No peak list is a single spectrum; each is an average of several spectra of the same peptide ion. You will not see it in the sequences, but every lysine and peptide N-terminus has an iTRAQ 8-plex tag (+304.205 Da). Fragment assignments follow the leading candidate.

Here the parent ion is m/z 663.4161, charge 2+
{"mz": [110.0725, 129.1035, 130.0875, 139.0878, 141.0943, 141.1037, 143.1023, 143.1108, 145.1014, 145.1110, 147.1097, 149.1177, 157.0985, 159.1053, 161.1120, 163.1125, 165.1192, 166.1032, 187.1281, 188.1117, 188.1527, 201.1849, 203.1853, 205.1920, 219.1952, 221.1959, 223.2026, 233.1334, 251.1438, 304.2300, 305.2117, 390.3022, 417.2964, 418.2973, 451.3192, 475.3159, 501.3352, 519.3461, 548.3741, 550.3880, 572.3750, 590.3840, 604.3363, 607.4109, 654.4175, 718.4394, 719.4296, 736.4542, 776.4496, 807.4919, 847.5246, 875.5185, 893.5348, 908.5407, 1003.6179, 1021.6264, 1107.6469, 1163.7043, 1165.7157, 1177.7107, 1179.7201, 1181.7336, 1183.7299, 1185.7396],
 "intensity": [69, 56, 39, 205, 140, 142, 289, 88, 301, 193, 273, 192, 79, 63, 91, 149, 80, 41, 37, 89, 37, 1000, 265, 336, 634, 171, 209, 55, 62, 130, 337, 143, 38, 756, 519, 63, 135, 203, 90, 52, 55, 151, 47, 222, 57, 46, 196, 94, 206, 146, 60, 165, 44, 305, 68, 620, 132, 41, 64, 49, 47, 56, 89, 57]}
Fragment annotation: 451.3192 -> y1 | 550.3880 -> y2 | 607.4109 -> y3 | 736.4542 -> y4 | 807.4919 -> y5 | 908.5407 -> y6 | 418.2973 -> b1 | 519.3461 -> b2 | 590.3840 -> b3 | 719.4296 -> b4 | 776.4496 -> b5 | 875.5185 -> b6 | 718.4394 -> y4-H2O | 501.3352 -> b2-H2O | 572.3750 -> b3-H2O | 390.3022 -> a1 | 847.5246 -> a6 | 654.4175 -> precursor-H2O^2+ | 305.2117 -> whole tag
ID: LTAEGVK
Match probability: 0.99
Calculated monoisotopic mass: 1324.8176 Da
Bonds covered: 6 of 6
Protein: Transketolase 1 (tktA, P27302)
Protein positions: 571-577
Taxon: Escherichia coli
Order not fixed by the main ion series: none

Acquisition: The sample derives from Escherichia coli. The fragmentation method was HCD.